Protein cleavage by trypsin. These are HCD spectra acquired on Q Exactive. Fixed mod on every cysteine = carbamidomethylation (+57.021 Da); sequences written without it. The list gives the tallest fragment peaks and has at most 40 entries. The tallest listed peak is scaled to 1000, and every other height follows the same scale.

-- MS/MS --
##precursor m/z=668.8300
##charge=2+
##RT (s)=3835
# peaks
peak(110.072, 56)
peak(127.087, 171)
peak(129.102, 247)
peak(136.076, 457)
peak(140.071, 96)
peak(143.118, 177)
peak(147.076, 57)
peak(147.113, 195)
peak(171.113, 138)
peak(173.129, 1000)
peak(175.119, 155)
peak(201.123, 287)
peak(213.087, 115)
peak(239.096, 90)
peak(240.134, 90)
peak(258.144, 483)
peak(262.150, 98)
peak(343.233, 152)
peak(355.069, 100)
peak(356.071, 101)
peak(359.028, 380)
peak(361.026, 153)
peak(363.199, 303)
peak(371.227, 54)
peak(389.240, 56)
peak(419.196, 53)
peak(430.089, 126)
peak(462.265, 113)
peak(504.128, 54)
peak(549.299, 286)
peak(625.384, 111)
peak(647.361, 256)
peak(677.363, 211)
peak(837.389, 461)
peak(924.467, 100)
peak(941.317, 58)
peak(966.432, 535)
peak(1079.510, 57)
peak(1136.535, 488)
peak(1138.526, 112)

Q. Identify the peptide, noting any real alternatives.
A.
#1 SIGLECQSVTSR (near certain)

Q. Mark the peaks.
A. 143.118 IG-CO internal; 171.113 IG internal; 173.129 a2; 175.119 y1; 201.123 b2; 240.134 b3-H2O; 258.144 b3; 262.150 y2; 343.233 a4; 363.199 y3; 371.227 b4; 419.196 y7++; 462.265 y4; 549.299 y5; 677.363 y6; 837.389 y7; 966.432 y8; 1079.510 y9; 1136.535 y10

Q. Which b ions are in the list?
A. b2, b3 and b4.